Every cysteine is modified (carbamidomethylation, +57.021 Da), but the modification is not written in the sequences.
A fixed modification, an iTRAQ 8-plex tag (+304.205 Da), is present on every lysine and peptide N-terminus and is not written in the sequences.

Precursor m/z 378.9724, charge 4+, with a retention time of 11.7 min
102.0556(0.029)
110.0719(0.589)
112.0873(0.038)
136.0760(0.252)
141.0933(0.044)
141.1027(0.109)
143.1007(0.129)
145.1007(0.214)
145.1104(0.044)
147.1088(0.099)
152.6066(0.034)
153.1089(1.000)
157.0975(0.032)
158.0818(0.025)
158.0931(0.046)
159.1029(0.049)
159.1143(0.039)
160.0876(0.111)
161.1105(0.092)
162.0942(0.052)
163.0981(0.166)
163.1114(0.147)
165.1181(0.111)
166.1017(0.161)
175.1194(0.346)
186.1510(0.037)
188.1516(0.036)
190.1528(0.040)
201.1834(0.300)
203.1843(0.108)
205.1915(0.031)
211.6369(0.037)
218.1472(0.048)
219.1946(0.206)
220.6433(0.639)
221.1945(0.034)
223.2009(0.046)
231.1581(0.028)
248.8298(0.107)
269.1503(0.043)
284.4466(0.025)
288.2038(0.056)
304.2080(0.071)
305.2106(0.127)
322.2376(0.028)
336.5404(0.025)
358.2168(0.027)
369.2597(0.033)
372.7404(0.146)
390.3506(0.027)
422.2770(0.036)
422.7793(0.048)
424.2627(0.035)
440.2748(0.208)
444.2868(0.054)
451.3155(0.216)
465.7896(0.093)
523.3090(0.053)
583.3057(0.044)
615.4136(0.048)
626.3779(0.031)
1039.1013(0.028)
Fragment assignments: 110.0719 [Imm-H] | 175.1194 [y1] | 136.0760 [Imm-Y] | 440.2748 [a1] | 372.7404 [y3++] | 305.2106 [whole tag] | 248.8298 [y3+++] | 465.7896 [y5++] | 304.2080 [y2++] | 523.3090 [y6++] | 158.0931 [y1-NH3] | 583.3057 [b2] | 112.0873 [Imm-R-NH3] | 422.2770 [y4++]
Interpretation: YDSVHKR (prob. 0.99)
Monoisotopic mass: 1511.8670 Da
Matched intensity: 30%
Cleavages seen: 6 of 6
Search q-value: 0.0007
Order taken from the database: none

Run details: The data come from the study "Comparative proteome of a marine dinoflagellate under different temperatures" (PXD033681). The analysed material came from Prorocentrum donghaiense. The proteins had been digested by trypsin. Precursors were fragmented using HCD; instrument: Q Exactive.